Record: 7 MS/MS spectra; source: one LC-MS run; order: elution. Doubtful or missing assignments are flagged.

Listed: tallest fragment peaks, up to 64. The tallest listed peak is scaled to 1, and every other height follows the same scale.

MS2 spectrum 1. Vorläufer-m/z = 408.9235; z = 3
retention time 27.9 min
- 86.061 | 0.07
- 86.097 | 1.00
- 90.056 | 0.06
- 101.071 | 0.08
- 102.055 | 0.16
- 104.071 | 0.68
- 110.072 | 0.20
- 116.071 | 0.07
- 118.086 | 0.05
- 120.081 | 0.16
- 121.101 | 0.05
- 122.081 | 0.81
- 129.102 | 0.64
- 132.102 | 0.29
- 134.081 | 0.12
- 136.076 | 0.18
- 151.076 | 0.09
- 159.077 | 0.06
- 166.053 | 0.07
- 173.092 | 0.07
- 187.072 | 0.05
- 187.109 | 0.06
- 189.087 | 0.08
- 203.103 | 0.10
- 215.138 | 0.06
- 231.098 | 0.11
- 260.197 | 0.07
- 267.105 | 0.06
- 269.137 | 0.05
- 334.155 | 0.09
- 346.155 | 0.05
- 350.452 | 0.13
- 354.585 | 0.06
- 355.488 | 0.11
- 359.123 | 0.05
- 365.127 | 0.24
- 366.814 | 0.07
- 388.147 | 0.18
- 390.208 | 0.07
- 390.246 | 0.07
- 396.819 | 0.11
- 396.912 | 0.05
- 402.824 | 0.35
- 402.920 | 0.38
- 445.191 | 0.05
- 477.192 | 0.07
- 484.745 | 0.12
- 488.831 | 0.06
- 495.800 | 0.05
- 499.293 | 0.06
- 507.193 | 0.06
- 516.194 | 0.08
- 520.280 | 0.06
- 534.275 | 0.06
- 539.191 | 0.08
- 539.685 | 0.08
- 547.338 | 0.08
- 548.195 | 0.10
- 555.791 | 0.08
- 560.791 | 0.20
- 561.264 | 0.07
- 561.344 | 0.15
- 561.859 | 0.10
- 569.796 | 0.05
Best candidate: no peptide assigned

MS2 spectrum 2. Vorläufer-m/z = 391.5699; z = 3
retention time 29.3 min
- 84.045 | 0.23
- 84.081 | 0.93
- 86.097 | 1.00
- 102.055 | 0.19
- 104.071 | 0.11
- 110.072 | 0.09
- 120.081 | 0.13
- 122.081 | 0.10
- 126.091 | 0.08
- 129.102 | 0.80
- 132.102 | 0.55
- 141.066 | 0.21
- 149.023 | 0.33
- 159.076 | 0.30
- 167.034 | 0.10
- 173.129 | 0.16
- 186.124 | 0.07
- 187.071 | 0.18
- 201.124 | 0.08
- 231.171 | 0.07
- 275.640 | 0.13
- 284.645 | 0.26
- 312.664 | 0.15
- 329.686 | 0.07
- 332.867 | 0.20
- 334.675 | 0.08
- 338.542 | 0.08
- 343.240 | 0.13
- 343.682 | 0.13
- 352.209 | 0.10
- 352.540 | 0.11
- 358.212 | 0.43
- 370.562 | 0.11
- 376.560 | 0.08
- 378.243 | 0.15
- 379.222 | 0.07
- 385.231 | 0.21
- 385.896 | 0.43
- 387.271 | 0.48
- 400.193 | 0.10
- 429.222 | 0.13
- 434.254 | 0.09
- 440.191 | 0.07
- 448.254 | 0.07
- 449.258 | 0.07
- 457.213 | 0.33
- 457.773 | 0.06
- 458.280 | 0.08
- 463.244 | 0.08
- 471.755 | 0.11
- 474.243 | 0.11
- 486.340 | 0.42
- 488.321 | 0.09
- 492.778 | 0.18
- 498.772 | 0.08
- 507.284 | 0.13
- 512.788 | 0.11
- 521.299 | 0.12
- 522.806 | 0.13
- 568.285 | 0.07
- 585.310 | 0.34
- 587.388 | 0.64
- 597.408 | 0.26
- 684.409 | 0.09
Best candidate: KETTNLVRVL (0.90)
PTMs: none | Molecular formula: C51H93N15O16
Assigned peaks:
- 84.045 | 0.23 immonium E-H2O
- 84.081 | 0.93 immonium K-NH3
- 86.097 | 1.00 immonium L/I
- 102.055 | 0.19 immonium E
- 104.071 | 0.11 n/a
- 110.072 | 0.09 n/a
- 120.081 | 0.13 n/a
- 122.081 | 0.10 n/a
- 126.091 | 0.08 n/a
- 129.102 | 0.80 n/a
- 132.102 | 0.55 y1
- 141.066 | 0.21 n/a
- 149.023 | 0.33 n/a
- 159.076 | 0.30 n/a
- 167.034 | 0.10 n/a
- 173.129 | 0.16 n/a
- 186.124 | 0.07 n/a
- 187.071 | 0.18 n/a
- 201.124 | 0.08 n/a
- 231.171 | 0.07 y2
- 275.640 | 0.13 n/a
- 284.645 | 0.26 n/a
- 312.664 | 0.15 n/a
- 329.686 | 0.07 n/a
- 332.867 | 0.20 n/a
- 334.675 | 0.08 n/a
- 338.542 | 0.08 n/a
- 343.240 | 0.13 n/a
- 343.682 | 0.13 n/a
- 352.209 | 0.10 n/a
- 352.540 | 0.11 n/a
- 358.212 | 0.43 n/a
- 370.562 | 0.11 n/a
- 376.560 | 0.08 n/a
- 378.243 | 0.15 n/a
- 379.222 | 0.07 n/a
- 385.231 | 0.21 n/a
- 385.896 | 0.43 precursor-NH3+++
- 387.271 | 0.48 y3
- 400.193 | 0.10 n/a
- 429.222 | 0.13 n/a
- 434.254 | 0.09 n/a
- 440.191 | 0.07 n/a
- 448.254 | 0.07 n/a
- 449.258 | 0.07 n/a
- 457.213 | 0.33 n/a
- 457.773 | 0.06 n/a
- 458.280 | 0.08 y8++
- 463.244 | 0.08 n/a
- 471.755 | 0.11 n/a
- 474.243 | 0.11 n/a
- 486.340 | 0.42 y4
- 488.321 | 0.09 n/a
- 492.778 | 0.18 n/a
- 498.772 | 0.08 n/a
- 507.284 | 0.13 n/a
- 512.788 | 0.11 b9-NH3++
- 521.299 | 0.12 n/a
- 522.806 | 0.13 y9++
- 568.285 | 0.07 n/a
- 585.310 | 0.34 n/a
- 587.388 | 0.64 n/a
- 597.408 | 0.26 n/a
- 684.409 | 0.09 n/a

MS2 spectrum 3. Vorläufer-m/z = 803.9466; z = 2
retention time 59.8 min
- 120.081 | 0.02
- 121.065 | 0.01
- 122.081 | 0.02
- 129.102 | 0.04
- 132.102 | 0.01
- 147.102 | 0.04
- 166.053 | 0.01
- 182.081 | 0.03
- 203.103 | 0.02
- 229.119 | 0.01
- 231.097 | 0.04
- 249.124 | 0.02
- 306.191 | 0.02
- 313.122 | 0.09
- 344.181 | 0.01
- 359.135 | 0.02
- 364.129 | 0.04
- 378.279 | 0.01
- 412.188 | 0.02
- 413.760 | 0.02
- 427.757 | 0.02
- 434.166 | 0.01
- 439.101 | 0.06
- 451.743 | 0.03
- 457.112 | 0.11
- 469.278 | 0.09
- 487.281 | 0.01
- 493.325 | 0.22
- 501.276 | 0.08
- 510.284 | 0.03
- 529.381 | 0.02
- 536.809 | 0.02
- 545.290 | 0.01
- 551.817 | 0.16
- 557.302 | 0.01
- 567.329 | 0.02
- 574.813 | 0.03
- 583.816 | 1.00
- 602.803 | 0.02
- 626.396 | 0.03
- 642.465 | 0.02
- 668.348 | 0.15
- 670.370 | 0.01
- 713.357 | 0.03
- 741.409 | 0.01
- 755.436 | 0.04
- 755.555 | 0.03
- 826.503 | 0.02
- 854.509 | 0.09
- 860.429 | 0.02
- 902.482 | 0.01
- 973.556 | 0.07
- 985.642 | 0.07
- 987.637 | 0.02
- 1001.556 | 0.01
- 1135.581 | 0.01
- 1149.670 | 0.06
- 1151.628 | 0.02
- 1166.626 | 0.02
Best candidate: no peptide assigned

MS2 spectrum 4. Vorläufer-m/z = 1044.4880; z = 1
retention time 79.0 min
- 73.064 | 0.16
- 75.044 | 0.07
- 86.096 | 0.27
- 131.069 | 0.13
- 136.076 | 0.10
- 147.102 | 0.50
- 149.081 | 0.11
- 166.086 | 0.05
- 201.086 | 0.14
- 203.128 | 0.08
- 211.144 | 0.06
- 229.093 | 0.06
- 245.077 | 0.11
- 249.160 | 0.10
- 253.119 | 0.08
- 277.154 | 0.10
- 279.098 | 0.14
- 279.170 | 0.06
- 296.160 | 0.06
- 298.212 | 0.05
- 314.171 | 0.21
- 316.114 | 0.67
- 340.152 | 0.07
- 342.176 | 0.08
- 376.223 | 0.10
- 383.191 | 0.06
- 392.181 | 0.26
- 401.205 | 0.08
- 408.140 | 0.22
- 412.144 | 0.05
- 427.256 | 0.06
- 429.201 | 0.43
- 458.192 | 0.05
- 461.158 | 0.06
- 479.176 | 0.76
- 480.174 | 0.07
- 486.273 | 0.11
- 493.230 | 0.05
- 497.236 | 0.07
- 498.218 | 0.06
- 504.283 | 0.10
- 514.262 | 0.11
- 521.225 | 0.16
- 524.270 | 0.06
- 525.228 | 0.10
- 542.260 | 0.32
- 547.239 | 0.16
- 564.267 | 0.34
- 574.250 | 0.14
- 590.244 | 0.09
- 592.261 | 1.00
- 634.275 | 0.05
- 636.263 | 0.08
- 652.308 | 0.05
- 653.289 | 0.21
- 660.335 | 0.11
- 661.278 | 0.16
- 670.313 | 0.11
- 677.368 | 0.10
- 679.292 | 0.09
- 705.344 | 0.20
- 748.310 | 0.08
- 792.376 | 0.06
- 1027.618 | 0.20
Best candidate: IYDEAISSF (0.95)
PTMs: none | Molecular formula: C48H69N9O17
Assigned peaks:
- 73.064 | 0.16 n/a
- 75.044 | 0.07 n/a
- 86.096 | 0.27 immonium L/I
- 131.069 | 0.13 n/a
- 136.076 | 0.10 immonium Y
- 147.102 | 0.50 n/a
- 149.081 | 0.11 n/a
- 166.086 | 0.05 y1
- 201.086 | 0.14 n/a
- 203.128 | 0.08 n/a
- 211.144 | 0.06 n/a
- 229.093 | 0.06 n/a
- 245.077 | 0.11 n/a
- 249.160 | 0.10 a2
- 253.119 | 0.08 y2
- 277.154 | 0.10 b2
- 279.098 | 0.14 n/a
- 279.170 | 0.06 n/a
- 296.160 | 0.06 internal EAI-H2O
- 298.212 | 0.05 n/a
- 314.171 | 0.21 internal EAI
- 316.114 | 0.67 internal DEA
- 340.152 | 0.07 y3
- 342.176 | 0.08 n/a
- 376.223 | 0.10 n/a
- 383.191 | 0.06 n/a
- 392.181 | 0.26 b3
- 401.205 | 0.08 internal EAIS
- 408.140 | 0.22 internal YDE
- 412.144 | 0.05 n/a
- 427.256 | 0.06 n/a
- 429.201 | 0.43 n/a
- 458.192 | 0.05 n/a
- 461.158 | 0.06 n/a
- 479.176 | 0.76 internal YDEA
- 480.174 | 0.07 n/a
- 486.273 | 0.11 n/a
- 493.230 | 0.05 a4
- 497.236 | 0.07 n/a
- 498.218 | 0.06 n/a
- 504.283 | 0.10 n/a
- 514.262 | 0.11 n/a
- 521.225 | 0.16 b4
- 524.270 | 0.06 y5
- 525.228 | 0.10 n/a
- 542.260 | 0.32 n/a
- 547.239 | 0.16 n/a
- 564.267 | 0.34 a5
- 574.250 | 0.14 b5-H2O
- 590.244 | 0.09 n/a
- 592.261 | 1.00 b5
- 634.275 | 0.05 n/a
- 636.263 | 0.08 n/a
- 652.308 | 0.05 n/a
- 653.289 | 0.21 n/a
- 660.335 | 0.11 n/a
- 661.278 | 0.16 n/a
- 670.313 | 0.11 n/a
- 677.368 | 0.10 n/a
- 679.292 | 0.09 n/a
- 705.344 | 0.20 b6
- 748.310 | 0.08 n/a
- 792.376 | 0.06 b7
- 1027.618 | 0.20 n/a

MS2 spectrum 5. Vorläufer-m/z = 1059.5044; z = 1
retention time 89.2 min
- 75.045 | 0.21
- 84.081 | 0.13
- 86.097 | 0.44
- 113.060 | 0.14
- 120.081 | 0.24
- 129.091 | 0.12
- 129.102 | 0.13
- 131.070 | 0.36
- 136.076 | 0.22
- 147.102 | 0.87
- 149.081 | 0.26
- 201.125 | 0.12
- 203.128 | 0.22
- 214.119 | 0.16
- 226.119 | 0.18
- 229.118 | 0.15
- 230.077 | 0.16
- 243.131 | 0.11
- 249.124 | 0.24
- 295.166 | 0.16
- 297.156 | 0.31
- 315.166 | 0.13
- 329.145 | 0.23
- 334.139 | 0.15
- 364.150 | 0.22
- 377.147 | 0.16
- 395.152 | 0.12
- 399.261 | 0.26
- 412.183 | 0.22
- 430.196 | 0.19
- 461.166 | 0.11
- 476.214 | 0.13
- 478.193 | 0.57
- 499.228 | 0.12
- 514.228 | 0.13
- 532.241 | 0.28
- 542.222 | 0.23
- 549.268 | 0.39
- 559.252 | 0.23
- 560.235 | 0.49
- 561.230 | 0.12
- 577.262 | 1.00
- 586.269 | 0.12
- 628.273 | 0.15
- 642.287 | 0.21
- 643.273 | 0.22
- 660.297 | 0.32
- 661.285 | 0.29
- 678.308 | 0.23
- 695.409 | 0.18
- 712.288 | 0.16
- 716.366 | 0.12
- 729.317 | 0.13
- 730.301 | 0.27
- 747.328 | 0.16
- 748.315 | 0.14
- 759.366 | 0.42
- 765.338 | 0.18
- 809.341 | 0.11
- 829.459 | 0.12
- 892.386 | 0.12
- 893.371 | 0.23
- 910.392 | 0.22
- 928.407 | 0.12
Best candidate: TFDNVTSYL (0.98)
PTMs: none | Molecular formula: C48H70N10O17
Assigned peaks:
- 75.045 | 0.21 n/a
- 84.081 | 0.13 n/a
- 86.097 | 0.44 immonium L/I
- 113.060 | 0.14 n/a
- 120.081 | 0.24 immonium F
- 129.091 | 0.12 n/a
- 129.102 | 0.13 n/a
- 131.070 | 0.36 n/a
- 136.076 | 0.22 immonium Y
- 147.102 | 0.87 n/a
- 149.081 | 0.26 n/a
- 201.125 | 0.12 n/a
- 203.128 | 0.22 n/a
- 214.119 | 0.16 n/a
- 226.119 | 0.18 n/a
- 229.118 | 0.15 n/a
- 230.077 | 0.16 n/a
- 243.131 | 0.11 n/a
- 249.124 | 0.24 b2
- 295.166 | 0.16 y2
- 297.156 | 0.31 internal NVT-H2O
- 315.166 | 0.13 internal NVT
- 329.145 | 0.23 internal DNV
- 334.139 | 0.15 n/a
- 364.150 | 0.22 b3
- 377.147 | 0.16 internal FDN
- 395.152 | 0.12 n/a
- 399.261 | 0.26 n/a
- 412.183 | 0.22 n/a
- 430.196 | 0.19 internal DNVT
- 461.166 | 0.11 b4-NH3
- 476.214 | 0.13 internal FDNV
- 478.193 | 0.57 b4
- 499.228 | 0.12 n/a
- 514.228 | 0.13 n/a
- 532.241 | 0.28 n/a
- 542.222 | 0.23 n/a
- 549.268 | 0.39 a5
- 559.252 | 0.23 b5-H2O
- 560.235 | 0.49 b5-NH3
- 561.230 | 0.12 n/a
- 577.262 | 1.00 b5
- 586.269 | 0.12 n/a
- 628.273 | 0.15 n/a
- 642.287 | 0.21 n/a
- 643.273 | 0.22 n/a
- 660.297 | 0.32 b6-H2O
- 661.285 | 0.29 b6-NH3
- 678.308 | 0.23 b6
- 695.409 | 0.18 n/a
- 712.288 | 0.16 n/a
- 716.366 | 0.12 n/a
- 729.317 | 0.13 n/a
- 730.301 | 0.27 n/a
- 747.328 | 0.16 b7-H2O
- 748.315 | 0.14 b7-NH3
- 759.366 | 0.42 n/a
- 765.338 | 0.18 b7
- 809.341 | 0.11 n/a
- 829.459 | 0.12 n/a
- 892.386 | 0.12 n/a
- 893.371 | 0.23 n/a
- 910.392 | 0.22 b8-H2O
- 928.407 | 0.12 b8

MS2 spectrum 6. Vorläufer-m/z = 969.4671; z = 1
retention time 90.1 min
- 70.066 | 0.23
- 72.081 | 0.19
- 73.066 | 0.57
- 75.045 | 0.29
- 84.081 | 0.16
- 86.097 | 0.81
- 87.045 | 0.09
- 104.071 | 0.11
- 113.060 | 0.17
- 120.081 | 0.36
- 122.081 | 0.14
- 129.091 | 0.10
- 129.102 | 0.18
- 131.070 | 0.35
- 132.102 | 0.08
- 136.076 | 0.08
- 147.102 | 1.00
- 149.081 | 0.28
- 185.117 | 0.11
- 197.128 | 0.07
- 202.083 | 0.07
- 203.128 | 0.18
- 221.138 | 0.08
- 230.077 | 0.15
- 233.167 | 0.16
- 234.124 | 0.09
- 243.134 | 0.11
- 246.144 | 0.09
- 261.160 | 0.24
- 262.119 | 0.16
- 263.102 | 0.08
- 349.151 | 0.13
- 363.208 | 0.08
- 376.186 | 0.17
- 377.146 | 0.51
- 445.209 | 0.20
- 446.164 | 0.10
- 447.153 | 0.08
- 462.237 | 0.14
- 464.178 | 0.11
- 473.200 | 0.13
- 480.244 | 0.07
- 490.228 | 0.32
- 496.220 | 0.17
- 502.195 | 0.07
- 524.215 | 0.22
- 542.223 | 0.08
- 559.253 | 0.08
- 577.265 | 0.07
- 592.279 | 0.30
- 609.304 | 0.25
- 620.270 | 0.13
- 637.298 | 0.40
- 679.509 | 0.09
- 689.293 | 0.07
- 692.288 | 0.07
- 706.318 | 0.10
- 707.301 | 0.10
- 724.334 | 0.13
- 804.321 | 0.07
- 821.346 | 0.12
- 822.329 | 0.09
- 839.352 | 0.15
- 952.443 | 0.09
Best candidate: IFDNFSNL (0.95)
PTMs: none | Molecular formula: C45H64N10O14
Assigned peaks:
- 70.066 | 0.23 n/a
- 72.081 | 0.19 n/a
- 73.066 | 0.57 n/a
- 75.045 | 0.29 n/a
- 84.081 | 0.16 n/a
- 86.097 | 0.81 immonium L/I
- 87.045 | 0.09 n/a
- 104.071 | 0.11 n/a
- 113.060 | 0.17 n/a
- 120.081 | 0.36 immonium F
- 122.081 | 0.14 n/a
- 129.091 | 0.10 n/a
- 129.102 | 0.18 n/a
- 131.070 | 0.35 n/a
- 132.102 | 0.08 y1
- 136.076 | 0.08 n/a
- 147.102 | 1.00 n/a
- 149.081 | 0.28 n/a
- 185.117 | 0.11 n/a
- 197.128 | 0.07 n/a
- 202.083 | 0.07 n/a
- 203.128 | 0.18 n/a
- 221.138 | 0.08 n/a
- 230.077 | 0.15 n/a
- 233.167 | 0.16 a2
- 234.124 | 0.09 n/a
- 243.134 | 0.11 n/a
- 246.144 | 0.09 y2
- 261.160 | 0.24 b2
- 262.119 | 0.16 n/a
- 263.102 | 0.08 n/a
- 349.151 | 0.13 internal NFS
- 363.208 | 0.08 n/a
- 376.186 | 0.17 b3
- 377.146 | 0.51 internal FDN
- 445.209 | 0.20 n/a
- 446.164 | 0.10 n/a
- 447.153 | 0.08 n/a
- 462.237 | 0.14 y4-H2O
- 464.178 | 0.11 internal DNFS
- 473.200 | 0.13 b4-NH3
- 480.244 | 0.07 y4
- 490.228 | 0.32 b4
- 496.220 | 0.17 n/a
- 502.195 | 0.07 n/a
- 524.215 | 0.22 internal FDNF
- 542.223 | 0.08 n/a
- 559.253 | 0.08 n/a
- 577.265 | 0.07 y5-NH3
- 592.279 | 0.30 n/a
- 609.304 | 0.25 a5
- 620.270 | 0.13 b5-NH3
- 637.298 | 0.40 b5
- 679.509 | 0.09 n/a
- 689.293 | 0.07 n/a
- 692.288 | 0.07 y6-NH3
- 706.318 | 0.10 b6-H2O
- 707.301 | 0.10 b6-NH3
- 724.334 | 0.13 b6
- 804.321 | 0.07 n/a
- 821.346 | 0.12 b7-NH3
- 822.329 | 0.09 n/a
- 839.352 | 0.15 y7-NH3
- 952.443 | 0.09 precursor-NH3

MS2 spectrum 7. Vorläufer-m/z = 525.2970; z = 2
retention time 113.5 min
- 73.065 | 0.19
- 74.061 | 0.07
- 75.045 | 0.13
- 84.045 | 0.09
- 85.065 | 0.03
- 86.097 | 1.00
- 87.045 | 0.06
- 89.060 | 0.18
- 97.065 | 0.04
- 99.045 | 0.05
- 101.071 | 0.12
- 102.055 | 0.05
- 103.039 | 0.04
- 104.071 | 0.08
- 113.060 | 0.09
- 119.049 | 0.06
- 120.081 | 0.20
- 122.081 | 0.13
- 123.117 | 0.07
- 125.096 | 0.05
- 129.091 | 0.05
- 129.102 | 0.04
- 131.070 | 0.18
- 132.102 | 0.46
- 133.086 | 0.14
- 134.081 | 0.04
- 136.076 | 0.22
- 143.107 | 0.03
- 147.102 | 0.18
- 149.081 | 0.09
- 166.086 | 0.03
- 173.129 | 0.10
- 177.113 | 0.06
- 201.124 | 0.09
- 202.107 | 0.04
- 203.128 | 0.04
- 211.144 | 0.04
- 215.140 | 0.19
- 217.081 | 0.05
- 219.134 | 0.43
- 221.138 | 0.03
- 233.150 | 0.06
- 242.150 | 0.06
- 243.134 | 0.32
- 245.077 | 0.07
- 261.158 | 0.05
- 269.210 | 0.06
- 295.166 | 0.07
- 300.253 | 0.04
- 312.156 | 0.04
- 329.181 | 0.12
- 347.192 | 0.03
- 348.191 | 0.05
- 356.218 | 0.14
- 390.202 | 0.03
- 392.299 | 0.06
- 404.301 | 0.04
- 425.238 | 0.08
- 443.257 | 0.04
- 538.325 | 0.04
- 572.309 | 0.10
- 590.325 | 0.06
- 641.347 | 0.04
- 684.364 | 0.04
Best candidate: LELFSLQSL (0.95)
PTMs: none | Molecular formula: C49H80N10O15
Assigned peaks:
- 73.065 | 0.19 n/a
- 74.061 | 0.07 n/a
- 75.045 | 0.13 n/a
- 84.045 | 0.09 immonium E-H2O
- 85.065 | 0.03 n/a
- 86.097 | 1.00 immonium L/I
- 87.045 | 0.06 n/a
- 89.060 | 0.18 n/a
- 97.065 | 0.04 n/a
- 99.045 | 0.05 n/a
- 101.071 | 0.12 immonium Q
- 102.055 | 0.05 immonium E
- 103.039 | 0.04 n/a
- 104.071 | 0.08 n/a
- 113.060 | 0.09 n/a
- 119.049 | 0.06 n/a
- 120.081 | 0.20 immonium F
- 122.081 | 0.13 n/a
- 123.117 | 0.07 n/a
- 125.096 | 0.05 n/a
- 129.091 | 0.05 n/a
- 129.102 | 0.04 n/a
- 131.070 | 0.18 n/a
- 132.102 | 0.46 y1
- 133.086 | 0.14 n/a
- 134.081 | 0.04 n/a
- 136.076 | 0.22 n/a
- 143.107 | 0.03 n/a
- 147.102 | 0.18 n/a
- 149.081 | 0.09 n/a
- 166.086 | 0.03 n/a
- 173.129 | 0.10 n/a
- 177.113 | 0.06 n/a
- 201.124 | 0.09 y2-H2O
- 202.107 | 0.04 n/a
- 203.128 | 0.04 n/a
- 211.144 | 0.04 n/a
- 215.140 | 0.19 a2
- 217.081 | 0.05 n/a
- 219.134 | 0.43 y2
- 221.138 | 0.03 n/a
- 233.150 | 0.06 n/a
- 242.150 | 0.06 internal LQ
- 243.134 | 0.32 b2
- 245.077 | 0.07 n/a
- 261.158 | 0.05 internal LF
- 269.210 | 0.06 n/a
- 295.166 | 0.07 n/a
- 300.253 | 0.04 n/a
- 312.156 | 0.04 n/a
- 329.181 | 0.12 y3-H2O
- 347.192 | 0.03 y3
- 348.191 | 0.05 internal LFS
- 356.218 | 0.14 b3
- 390.202 | 0.03 internal ELF
- 392.299 | 0.06 n/a
- 404.301 | 0.04 n/a
- 425.238 | 0.08 n/a
- 443.257 | 0.04 n/a
- 538.325 | 0.04 n/a
- 572.309 | 0.10 b5-H2O
- 590.325 | 0.06 b5
- 641.347 | 0.04 n/a
- 684.364 | 0.04 n/a

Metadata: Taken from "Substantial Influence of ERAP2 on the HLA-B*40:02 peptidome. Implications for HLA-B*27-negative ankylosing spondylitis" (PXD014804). Organism(s): Homo sapiens. Sample conditions: strain: HMy2.C1R transfected with HLA-B*40:02; material: B lymphoblastoid cells; extract: HLA class I-bound peptides (W6/32 immunoaffinity, acid elution). Protease digestion: not performed. Acquisition details: instrument Q Exactive, fragmentation HCD.